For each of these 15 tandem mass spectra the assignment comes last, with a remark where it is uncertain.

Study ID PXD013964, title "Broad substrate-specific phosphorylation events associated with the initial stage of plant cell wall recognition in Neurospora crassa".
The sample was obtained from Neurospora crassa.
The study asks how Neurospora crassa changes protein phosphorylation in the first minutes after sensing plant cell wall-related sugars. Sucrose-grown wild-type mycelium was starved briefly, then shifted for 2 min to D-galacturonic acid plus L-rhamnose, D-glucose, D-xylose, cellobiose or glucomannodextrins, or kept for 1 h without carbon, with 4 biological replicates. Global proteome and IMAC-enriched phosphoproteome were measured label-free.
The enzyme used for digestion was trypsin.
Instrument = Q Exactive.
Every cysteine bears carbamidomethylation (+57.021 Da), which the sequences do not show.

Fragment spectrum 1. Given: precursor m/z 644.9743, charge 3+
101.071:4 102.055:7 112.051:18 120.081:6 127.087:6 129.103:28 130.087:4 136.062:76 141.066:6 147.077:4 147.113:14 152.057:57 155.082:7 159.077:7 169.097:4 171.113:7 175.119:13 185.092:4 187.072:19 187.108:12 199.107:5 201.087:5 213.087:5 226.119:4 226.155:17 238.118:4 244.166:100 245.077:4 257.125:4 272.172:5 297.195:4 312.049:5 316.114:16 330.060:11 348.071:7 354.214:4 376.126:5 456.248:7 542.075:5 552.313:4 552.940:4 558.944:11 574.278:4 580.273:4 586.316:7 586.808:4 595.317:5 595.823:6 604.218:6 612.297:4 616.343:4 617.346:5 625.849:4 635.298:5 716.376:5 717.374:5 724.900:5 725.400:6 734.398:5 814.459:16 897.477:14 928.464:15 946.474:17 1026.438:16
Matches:
1) ADEAPTGPAKT[Phospho]PTGSSLPR - 0.70
2) ADEAPTGPAKTPT[Phospho]GSSLPR - 0.15
Same sequence; the site is what is uncertain.
Taxon: Neurospora crassa
Identified fragments for the leading candidate: 187.072 b2; 316.114 b3; 897.477 y9-H3PO4; 175.119 y1; 159.077 a2; 102.055 imm E; 725.400 y15-H3PO4²⁺+i; 272.172 y2; 724.900 y15-H3PO4²⁺; 616.343 y6; 625.849 y13-H3PO4²⁺

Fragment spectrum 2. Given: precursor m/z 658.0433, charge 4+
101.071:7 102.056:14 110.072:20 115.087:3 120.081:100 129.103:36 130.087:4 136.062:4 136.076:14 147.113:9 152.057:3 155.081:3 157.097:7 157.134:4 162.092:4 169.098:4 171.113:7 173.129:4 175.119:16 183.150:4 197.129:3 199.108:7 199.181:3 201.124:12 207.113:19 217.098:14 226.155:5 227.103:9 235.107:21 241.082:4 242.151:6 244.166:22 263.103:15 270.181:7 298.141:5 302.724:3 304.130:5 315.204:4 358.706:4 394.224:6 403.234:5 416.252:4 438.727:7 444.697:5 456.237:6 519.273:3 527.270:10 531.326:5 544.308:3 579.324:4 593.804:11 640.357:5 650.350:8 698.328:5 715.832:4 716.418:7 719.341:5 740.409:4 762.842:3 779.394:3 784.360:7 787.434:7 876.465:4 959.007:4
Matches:
1) FDLGALM[Oxidation]SLHGES[Phospho]GSDEAGQKVER - 0.45
2) FDLGALM[Oxidation]SLHGESGS[Phospho]DEAGQKVER - 0.45
Same sequence; the site is what is uncertain.
Taxon: Neurospora crassa
Identified fragments for the leading candidate: 120.081 imm F; 235.107 a2; 110.072 imm H; 175.119 y1; 263.103 b2; 102.056 imm E; 101.071 imm Q; 784.360 y15-H3PO4²⁺; 787.434 y7; 394.224 y7²⁺; 242.151 internal LGA; 403.234 y3; 531.326 y4; 715.832 y14-H3PO4²⁺; 358.706 y6²⁺

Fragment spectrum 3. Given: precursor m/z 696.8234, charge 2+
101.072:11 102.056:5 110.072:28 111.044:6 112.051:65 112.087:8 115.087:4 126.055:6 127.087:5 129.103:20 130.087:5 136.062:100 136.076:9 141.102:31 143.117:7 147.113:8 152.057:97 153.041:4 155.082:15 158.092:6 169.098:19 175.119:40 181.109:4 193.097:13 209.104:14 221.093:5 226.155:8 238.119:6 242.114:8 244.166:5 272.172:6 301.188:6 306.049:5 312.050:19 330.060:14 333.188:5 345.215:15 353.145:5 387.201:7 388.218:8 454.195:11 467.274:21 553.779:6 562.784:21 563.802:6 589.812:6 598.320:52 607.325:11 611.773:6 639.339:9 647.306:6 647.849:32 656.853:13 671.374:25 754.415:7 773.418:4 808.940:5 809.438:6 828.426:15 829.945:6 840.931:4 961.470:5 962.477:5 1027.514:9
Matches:
1) VAPGSET[Phospho]PSVSGPK - 0.80
2) VAPGS[Phospho]ETPSVSGPK - 0.10
Same sequence; the site is what is uncertain.
Taxon: Neurospora crassa
Identified fragments for the leading candidate: 671.374 y7; 562.784 y12-H3PO4²⁺; 129.103 y1-H2O; 1027.514 y11-H3PO4; 226.155 y2-H2O; 147.113 y1; 388.218 y4; 754.415 y8-H3PO4; 143.117 a2; 301.188 y3; 611.773 y12²⁺; 130.087 y1-NH3; 244.166 y2; 102.056 imm E

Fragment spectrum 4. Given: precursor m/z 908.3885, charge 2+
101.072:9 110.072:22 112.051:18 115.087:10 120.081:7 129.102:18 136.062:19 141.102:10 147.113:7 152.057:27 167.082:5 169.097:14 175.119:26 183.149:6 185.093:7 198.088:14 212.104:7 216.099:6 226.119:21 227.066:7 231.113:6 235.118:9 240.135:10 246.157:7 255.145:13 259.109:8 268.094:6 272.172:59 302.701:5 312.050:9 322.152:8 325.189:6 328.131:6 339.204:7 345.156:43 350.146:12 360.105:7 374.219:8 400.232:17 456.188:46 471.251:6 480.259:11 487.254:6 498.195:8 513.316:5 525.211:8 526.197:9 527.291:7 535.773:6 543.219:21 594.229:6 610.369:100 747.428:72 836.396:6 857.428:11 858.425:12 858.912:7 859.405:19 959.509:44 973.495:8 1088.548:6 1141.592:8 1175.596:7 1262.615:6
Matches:
1) [Gln->pyro-Glu]-QFS[Phospho]QSSEPDHPIQPR - 0.95
Monoisotopic mass: 1814.7625 Da
Bonds covered: 11 of 14
Taxon: Neurospora crassa
Order taken from the database: Q1-F2, S3-Q4, P8-D9
Identified fragments: 610.369 y5; 747.428 y6; 272.172 y2; 456.188 b4-H3PO4; 959.509 y8; 175.119 y1; 110.072 imm H; 226.119 internal QP; 543.219 b5-H3PO4; 859.405 prec-H3PO4²⁺; 400.232 y3; 198.088 internal QS-H2O; 255.145 y2-NH3; 350.146 internal PDH; 480.259 y8²⁺; 101.072 imm Q; 235.118 internal HP; 259.109 b2; 1175.596 y10; 120.081 imm F; 339.204 internal PIQ; 328.131 b3-H3PO4; 1262.615 y11; 231.113 a2; 1088.548 y9; 471.251 y8-H2O²⁺; 535.773 y9-H2O²⁺; 216.099 internal QS; 513.316 y4

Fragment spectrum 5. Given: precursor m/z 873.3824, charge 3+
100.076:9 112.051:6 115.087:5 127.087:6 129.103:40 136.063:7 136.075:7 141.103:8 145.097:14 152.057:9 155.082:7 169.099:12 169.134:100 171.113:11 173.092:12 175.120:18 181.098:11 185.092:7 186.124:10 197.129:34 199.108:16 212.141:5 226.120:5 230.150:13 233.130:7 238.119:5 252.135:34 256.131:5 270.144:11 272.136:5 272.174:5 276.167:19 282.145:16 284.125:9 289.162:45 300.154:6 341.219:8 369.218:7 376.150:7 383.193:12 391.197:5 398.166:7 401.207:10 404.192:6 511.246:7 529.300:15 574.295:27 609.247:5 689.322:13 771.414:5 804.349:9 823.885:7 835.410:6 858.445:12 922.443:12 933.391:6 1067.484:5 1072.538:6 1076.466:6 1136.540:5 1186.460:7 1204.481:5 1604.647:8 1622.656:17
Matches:
1) ATPVPT[Phospho]TTKPASYSSDEDDGIDNR with an M+1 precursor - 0.90
Monoisotopic mass: 2616.1229 Da
Bonds covered: 10 of 23
Order taken from the database: A1-T2, P5-D16, G20-I21
Identified fragments: 289.162 y2; 252.135 b3-H2O; 574.295 y5; 175.120 y1; 1622.656 y15-H2O; 145.097 a2; 689.322 y6; 173.092 b2; 270.144 b3; 804.349 y7; 341.219 a4; 369.218 b4; 155.082 b2-H2O; 136.075 imm Y; 404.192 y3; 933.391 y8; 256.131 internal PAS; 272.136 y2-NH3; 238.119 internal PAS-H2O; 1204.481 y11-H2O

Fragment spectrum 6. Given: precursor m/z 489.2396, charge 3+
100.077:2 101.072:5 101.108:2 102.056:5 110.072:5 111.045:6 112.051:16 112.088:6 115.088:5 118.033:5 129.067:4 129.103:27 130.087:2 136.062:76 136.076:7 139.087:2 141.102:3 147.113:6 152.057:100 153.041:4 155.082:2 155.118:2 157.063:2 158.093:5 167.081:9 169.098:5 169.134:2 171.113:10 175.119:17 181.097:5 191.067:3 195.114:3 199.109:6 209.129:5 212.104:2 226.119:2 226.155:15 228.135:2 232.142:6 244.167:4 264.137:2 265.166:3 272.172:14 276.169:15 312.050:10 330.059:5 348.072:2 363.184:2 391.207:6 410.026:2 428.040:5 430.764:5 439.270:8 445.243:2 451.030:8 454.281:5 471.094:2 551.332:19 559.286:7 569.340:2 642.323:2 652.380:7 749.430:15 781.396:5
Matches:
1) KIAPTNTT[Phospho]PTEGR - 0.80
2) KIAPTNT[Phospho]TPTEGR - 0.05
Same sequence; the site is what is uncertain.
Taxon: Neurospora crassa
Identified fragments for the leading candidate: 175.119 y1; 559.286 y5; 232.142 y2; 112.088 imm R-NH3; 102.056 imm E; 158.093 y1-NH3; 181.097 y3²⁺; 101.108 a1; 642.323 y6-H3PO4

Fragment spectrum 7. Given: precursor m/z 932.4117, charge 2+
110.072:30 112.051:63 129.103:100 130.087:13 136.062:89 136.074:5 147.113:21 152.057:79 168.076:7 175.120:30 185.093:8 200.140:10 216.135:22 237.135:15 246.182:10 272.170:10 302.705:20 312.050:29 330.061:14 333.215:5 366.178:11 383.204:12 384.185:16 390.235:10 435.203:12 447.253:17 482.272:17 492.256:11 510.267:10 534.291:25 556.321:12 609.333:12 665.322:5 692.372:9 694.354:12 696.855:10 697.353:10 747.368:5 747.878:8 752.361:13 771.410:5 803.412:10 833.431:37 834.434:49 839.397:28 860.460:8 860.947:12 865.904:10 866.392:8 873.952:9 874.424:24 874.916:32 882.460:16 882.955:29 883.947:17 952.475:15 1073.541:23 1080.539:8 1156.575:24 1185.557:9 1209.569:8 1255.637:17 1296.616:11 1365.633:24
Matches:
1) QGSKS[Phospho]SEQLSSMSGGSVK - 0.95
Monoisotopic mass: 1862.8081 Da
Bonds covered: 13 of 17
Taxon: Neurospora crassa
Order taken from the database: Q1-S5
Identified fragments: 129.103 y1-H2O; 839.397 y9; 534.291 y6; 1365.633 y14-H3PO4; 147.113 y1; 447.253 y5; 384.185 b4-NH3; 952.475 y10; 752.361 y8; 130.087 y1-NH3; 383.204 b4-H2O; 1296.616 y13; 246.182 y2; 390.235 y4; 1080.539 y11; 1209.569 y12; 168.076 b2-H2O; 747.368 y15-H3PO4²⁺; 333.215 y3; 665.322 y7

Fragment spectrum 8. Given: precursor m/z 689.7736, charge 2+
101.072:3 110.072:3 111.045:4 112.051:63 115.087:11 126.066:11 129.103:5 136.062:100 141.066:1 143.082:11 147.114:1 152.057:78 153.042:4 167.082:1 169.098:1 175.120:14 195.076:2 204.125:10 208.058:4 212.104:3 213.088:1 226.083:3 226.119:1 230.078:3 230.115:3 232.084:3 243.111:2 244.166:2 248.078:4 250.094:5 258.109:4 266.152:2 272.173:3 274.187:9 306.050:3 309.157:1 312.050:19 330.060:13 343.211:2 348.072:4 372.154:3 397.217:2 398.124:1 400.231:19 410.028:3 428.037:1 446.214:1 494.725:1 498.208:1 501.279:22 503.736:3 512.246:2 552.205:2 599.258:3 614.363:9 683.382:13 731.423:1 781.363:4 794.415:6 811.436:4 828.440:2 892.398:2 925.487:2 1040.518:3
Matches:
1) AADNQS[Phospho]LTGS[Phospho]VR - 0.99
Monoisotopic mass: 1377.5327 Da
Bonds covered: 7 of 11
Taxon: Neurospora crassa
Order taken from the database: Q5-L7, G9-S10
Identified fragments: 501.279 y5-H3PO4; 400.231 y4-H3PO4; 175.120 y1; 115.087 a2; 143.082 b2; 274.187 y2; 614.363 y6-H3PO4; 258.109 b3; 781.363 y7-H3PO4; 230.115 a3; 101.072 imm Q; 599.258 y5; 372.154 b4; 343.211 y3-H3PO4; 498.208 y4

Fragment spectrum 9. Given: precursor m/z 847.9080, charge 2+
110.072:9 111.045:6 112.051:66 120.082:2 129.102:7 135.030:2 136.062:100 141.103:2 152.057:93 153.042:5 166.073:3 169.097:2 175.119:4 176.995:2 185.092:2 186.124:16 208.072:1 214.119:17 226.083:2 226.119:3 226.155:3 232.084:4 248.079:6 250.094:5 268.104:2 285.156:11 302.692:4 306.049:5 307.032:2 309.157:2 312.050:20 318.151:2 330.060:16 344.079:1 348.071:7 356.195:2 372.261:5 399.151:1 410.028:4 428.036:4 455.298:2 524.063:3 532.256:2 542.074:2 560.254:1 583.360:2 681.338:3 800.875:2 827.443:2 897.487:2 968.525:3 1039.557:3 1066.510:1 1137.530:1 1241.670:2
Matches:
1) NVAATTAAAQDGAT[Phospho]PKK - 0.90
Monoisotopic mass: 1693.8036 Da
Bonds covered: 6 of 16
Taxon: Neurospora crassa
Order taken from the database: N1-V2, A7-D11, G12-T14, P15-K17
Identified fragments: 214.119 b2; 186.124 a2; 285.156 b3; 129.102 y1-H2O; 372.261 y3; 681.338 y6; 968.525 y10-H3PO4; 1039.557 y11-H3PO4; 356.195 b4; 583.360 y6-H3PO4; 897.487 y9-H3PO4; 455.298 y4-H3PO4; 1137.530 y11

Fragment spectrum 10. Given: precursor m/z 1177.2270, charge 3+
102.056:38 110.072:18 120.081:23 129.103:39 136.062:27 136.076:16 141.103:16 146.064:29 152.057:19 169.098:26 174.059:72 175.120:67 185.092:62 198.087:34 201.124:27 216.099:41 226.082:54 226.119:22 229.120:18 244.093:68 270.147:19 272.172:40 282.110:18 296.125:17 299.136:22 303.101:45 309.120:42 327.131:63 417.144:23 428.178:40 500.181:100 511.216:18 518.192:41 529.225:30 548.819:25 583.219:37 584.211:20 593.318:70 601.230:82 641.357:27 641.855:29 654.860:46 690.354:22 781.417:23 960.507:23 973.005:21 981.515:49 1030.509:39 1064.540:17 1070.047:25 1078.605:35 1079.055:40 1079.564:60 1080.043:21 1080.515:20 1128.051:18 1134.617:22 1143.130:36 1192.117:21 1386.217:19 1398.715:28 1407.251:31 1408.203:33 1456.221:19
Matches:
1) [Acetyl]-MENTTPSENTPLLPTTTPSS[Phospho]PDVSRPTRPQR - 0.70
2) [Acetyl]-MENTTPSENTPLLPTTTPS[Phospho]SPDVSRPTRPQR - 0.15
Same sequence; the site is what is uncertain.
Taxon: Neurospora crassa
Identified fragments for the leading candidate: 500.181 b4-H2O; 601.230 b5-H2O; 174.059 b1; 175.120 y1; 981.515 y18-H3PO4²⁺; 654.860 y11²⁺; 303.101 b2; 518.192 b4; 428.178 internal PSEN; 1030.509 y18²⁺; 102.056 imm E; 1143.130 y21-H3PO4²⁺; 1407.251 y26-H3PO4²⁺; 529.225 internal PSENT; 146.064 a1; 548.819 y9²⁺; 781.417 y14-H3PO4²⁺; 417.144 b3; 1192.117 y21²⁺; 1456.221 y26²⁺

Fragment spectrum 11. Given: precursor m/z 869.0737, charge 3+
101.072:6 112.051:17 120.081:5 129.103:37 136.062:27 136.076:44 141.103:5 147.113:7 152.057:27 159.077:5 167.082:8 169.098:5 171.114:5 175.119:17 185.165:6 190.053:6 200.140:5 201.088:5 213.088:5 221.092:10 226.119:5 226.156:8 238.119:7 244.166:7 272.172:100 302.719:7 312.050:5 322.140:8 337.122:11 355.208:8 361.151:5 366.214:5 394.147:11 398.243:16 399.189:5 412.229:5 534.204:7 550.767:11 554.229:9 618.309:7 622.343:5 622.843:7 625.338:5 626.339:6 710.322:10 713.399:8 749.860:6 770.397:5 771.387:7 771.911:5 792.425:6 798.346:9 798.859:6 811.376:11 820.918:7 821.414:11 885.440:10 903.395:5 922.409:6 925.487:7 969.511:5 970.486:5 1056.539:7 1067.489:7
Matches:
1) KAESPLSDAAASPKPT[Phospho]APGPSS[Phospho]PGPK - 0.60
2) KAESPLSDAAASPKPT[Phospho]APGPS[Phospho]SPGPK - 0.20
Same sequence; the site is what is uncertain.
Identified fragments for the leading candidate: 129.103 y1-H2O; 398.243 y4; 226.156 y2-H2O; 147.113 y1; 244.166 y2; 399.189 b4-NH3; 200.140 b2; 903.395 y9; 970.486 b10

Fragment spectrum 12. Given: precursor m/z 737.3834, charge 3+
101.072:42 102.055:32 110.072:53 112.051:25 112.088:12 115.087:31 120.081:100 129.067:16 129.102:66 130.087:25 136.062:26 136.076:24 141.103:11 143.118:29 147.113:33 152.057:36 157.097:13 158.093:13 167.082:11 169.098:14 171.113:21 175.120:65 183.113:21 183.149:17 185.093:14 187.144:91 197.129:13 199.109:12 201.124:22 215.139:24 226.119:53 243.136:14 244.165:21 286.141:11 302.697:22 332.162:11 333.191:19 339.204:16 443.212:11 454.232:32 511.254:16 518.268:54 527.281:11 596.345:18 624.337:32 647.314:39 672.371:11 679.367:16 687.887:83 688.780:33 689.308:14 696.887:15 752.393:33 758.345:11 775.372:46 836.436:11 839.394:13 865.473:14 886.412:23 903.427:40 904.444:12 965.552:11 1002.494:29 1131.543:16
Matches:
1) TIPQLDGLQIEVQQEGQGTR - 0.90
Monoisotopic mass: 2209.1339 Da
Bonds covered: 9 of 19
Taxon: Neurospora crassa
Order taken from the database: T1-I2, P3-I10, G16-Q17, G18-T19
Identified fragments: 187.144 a2; 175.120 y1; 518.268 y5; 775.372 y7; 101.072 imm Q; 903.427 y8; 647.314 y6; 624.337 internal PQLDGL; 102.055 imm E; 454.232 internal PQLD; 1002.494 y9; 215.139 b2; 886.412 y8-NH3; 333.191 y3; 1131.543 y10; 511.254 internal PQLDG; 339.204 internal IPQ; 197.129 b2-H2O; 158.093 y1-NH3; 112.088 imm R-NH3; 758.345 y7-NH3; 443.212 y8-H2O²⁺; 286.141 internal LDG

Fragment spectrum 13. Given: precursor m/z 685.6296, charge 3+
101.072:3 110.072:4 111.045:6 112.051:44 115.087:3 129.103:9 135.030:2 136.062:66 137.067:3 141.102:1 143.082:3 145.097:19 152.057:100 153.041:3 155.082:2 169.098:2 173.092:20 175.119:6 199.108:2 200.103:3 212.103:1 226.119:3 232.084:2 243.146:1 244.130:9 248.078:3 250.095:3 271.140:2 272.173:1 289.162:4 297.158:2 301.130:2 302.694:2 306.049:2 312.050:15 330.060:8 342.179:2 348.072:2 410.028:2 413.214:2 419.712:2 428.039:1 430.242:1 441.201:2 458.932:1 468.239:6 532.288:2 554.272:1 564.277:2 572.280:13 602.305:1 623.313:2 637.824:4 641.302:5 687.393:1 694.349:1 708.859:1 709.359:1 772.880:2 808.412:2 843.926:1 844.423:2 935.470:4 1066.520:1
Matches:
1) TAAAGAAAAHDS[Phospho]LKS[Phospho]PGENR - 0.90
Monoisotopic mass: 2053.8620 Da
Bonds covered: 5 of 19
Taxon: Neurospora crassa
Order taken from the database: T1-A2, A4-S15, P16-E18
Identified fragments: 173.092 b2; 145.097 a2; 572.280 y5; 244.130 b3; 175.119 y1; 641.302 y6-H3PO4; 289.162 y2; 110.072 imm H; 226.119 b3-H2O; 200.103 internal AAG; 155.082 b2-H2O; 271.140 internal AAAG; 297.158 b4-H2O; 554.272 y5-H2O

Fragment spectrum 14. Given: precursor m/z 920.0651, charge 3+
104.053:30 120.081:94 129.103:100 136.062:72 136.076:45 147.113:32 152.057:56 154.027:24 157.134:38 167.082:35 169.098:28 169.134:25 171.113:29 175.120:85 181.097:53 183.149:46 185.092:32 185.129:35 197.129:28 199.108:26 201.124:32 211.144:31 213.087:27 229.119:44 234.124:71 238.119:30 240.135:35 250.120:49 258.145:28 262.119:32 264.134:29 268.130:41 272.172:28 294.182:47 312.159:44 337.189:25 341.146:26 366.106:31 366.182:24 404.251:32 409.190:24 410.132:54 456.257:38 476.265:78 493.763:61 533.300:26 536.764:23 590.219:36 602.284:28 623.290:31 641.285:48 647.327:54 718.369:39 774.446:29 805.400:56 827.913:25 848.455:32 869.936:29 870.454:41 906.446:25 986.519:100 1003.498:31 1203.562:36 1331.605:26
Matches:
1) LDT[Phospho]PTMPST[Phospho]PLLDDDPDQLEKEK - 0.35
2) LDT[Phospho]PTMPS[Phospho]TPLLDDDPDQLEKEK - 0.30
3) LDT[Phospho]PT[Phospho]MPSTPLLDDDPDQLEKEK - 0.15
Same sequence; the site is what is uncertain.
Taxon: Neurospora crassa
Identified fragments for the leading candidate: 986.519 y8; 129.103 y1-H2O; 493.763 y8²⁺; 410.132 b3; 312.159 b3-H3PO4; 229.119 b2; 590.219 b5-H2O; 201.124 a2; 404.251 y3; 147.113 y1; 366.106 internal PST[Phospho]; 104.053 imm M; 774.446 y6; 258.145 y2-H2O; 1331.605 y11; 533.300 y4; 341.146 internal PDQ; 827.913 y14²⁺

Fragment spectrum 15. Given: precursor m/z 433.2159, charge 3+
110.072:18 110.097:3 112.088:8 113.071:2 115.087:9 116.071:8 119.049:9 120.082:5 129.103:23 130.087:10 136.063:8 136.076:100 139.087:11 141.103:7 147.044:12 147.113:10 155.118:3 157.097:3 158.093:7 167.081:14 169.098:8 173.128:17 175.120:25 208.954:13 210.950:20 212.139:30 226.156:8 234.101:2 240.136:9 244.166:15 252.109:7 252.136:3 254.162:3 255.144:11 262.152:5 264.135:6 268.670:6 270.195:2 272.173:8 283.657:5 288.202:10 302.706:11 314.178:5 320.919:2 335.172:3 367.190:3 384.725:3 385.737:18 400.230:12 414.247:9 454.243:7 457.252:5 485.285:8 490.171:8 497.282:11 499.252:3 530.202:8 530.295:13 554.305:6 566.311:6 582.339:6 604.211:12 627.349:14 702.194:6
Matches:
1) APT[Phospho]PTPAPAAAPR - 0.60
2) APTPT[Phospho]PAPAAAPR - 0.35
Same sequence; the site is what is uncertain.
Taxon: Neurospora crassa
Identified fragments for the leading candidate: 175.120 y1; 255.144 y2-NH3; 414.247 y4; 272.173 y2; 485.285 y5; 530.202 b5-H2O; 112.088 imm R-NH3; 169.098 b2; 158.093 y1-NH3; 141.103 a2; 582.339 y6; 254.162 y2-H2O; 252.136 b3-H3PO4